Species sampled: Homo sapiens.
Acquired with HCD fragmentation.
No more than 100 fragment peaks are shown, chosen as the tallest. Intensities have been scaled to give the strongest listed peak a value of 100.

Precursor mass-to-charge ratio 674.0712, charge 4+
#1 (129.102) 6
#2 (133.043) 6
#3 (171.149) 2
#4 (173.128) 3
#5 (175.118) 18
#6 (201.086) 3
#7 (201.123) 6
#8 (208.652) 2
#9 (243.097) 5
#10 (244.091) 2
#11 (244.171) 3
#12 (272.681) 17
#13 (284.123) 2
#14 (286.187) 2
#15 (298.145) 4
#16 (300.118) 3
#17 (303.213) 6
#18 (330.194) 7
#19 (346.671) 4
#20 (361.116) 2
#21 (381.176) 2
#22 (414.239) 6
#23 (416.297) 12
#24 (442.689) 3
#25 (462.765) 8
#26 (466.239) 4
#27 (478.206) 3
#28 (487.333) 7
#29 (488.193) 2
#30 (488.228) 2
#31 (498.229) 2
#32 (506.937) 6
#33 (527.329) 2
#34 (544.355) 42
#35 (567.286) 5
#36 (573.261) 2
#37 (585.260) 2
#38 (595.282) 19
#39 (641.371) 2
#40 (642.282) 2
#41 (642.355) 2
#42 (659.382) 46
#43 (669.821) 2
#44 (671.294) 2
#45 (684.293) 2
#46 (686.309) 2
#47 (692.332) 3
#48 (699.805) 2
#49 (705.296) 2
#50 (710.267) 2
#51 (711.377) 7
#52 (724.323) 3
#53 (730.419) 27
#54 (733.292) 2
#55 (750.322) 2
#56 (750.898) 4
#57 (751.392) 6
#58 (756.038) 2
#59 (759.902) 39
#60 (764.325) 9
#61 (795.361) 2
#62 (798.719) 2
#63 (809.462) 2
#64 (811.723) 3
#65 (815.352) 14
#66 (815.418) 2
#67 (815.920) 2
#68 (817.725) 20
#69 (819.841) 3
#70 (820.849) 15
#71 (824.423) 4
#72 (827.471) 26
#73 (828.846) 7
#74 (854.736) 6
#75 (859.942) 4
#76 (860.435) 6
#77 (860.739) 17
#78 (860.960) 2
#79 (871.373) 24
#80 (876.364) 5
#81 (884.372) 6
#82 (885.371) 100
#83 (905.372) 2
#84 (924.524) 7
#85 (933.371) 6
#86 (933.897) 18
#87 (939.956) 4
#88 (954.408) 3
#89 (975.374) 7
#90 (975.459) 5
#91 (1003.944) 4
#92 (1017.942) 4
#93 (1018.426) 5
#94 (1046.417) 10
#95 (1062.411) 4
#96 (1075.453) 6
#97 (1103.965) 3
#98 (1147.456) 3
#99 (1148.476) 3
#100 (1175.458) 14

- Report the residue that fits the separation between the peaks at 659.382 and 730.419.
  The gap equals 71.037 and corresponds to alanine (A), which has a residue mass of 71.037.

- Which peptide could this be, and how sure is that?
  {"(ac)-AEGERTEC(cam)AEPPRDEPPADGALKR": "99%"}

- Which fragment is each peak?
  Imm-C(cam) 133.043
y1 175.118
int AE 201.086
y3++ 208.652
b2 243.097
int ADG 244.091
y4++ 244.171
y5++ 272.681
int PAD 284.123
y2-NH3 286.187
b3 300.118
y2 303.213
y6++ 330.194
int EC(cam)A 361.116
int PPAD 381.176
y8++ 414.239
y3 416.297
y9++ 462.765
int PPRD 466.239
y4 487.333
b8++ 488.193
int PRDE 498.229
y14+++ 506.937
y5-NH3 527.329
y5 544.355
b5 585.260
int PPRDE 595.282
y6-H2O 641.371
y6-NH3 642.355
y6 659.382
b6 686.309
int PPRDEP 692.332
y13++ 711.377
y7 730.419
y14-H2O++ 750.898
y14-NH3++ 751.392
y14++ 759.902
y21+++ 798.719
y8-H2O 809.462
b7 815.352
y15-H2O++ 815.418
y15-H2O++ isotope 815.920
y22+++ 817.725
b14++ 820.849
y15++ 824.423
y8 827.471
y16++ 859.942
y23+++ 860.739
b15-H2O++ 876.364
b15++ 885.371
y9 924.524
b16++ 933.897
y17++ 939.956
b8 975.374
b18++ 1017.942
a9 1018.426
b9 1046.417
b19++ 1075.453
b20++ 1103.965
b10 1175.458

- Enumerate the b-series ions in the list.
  b2, b3, b5, b6, b7, b8, b9, b10, b14, b15, b16, b18, b19 and b20.

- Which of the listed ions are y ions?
  y1, y2, y3, y4, y5, y6, y7, y8, y9, y13, y14, y15, y16, y17, y21, y22 and y23.

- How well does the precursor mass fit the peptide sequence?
  The calculated m/z equals 674.0701; accordingly, the error equals +1.7 ppm.